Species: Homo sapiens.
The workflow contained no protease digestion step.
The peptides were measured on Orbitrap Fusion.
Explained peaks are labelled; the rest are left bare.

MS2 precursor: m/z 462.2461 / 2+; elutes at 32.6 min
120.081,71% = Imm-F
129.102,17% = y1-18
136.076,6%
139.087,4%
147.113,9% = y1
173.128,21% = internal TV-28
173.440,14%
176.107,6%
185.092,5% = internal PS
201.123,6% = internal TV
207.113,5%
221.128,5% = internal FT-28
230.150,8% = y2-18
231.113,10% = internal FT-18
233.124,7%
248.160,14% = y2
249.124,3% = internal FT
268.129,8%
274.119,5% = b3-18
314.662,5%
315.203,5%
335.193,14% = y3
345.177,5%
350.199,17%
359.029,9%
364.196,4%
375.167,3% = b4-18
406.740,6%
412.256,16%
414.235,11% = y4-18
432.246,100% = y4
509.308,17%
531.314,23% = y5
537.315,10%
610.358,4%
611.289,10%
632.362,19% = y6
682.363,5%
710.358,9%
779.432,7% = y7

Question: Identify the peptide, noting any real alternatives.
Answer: GSFTVPSTK, probability 0.99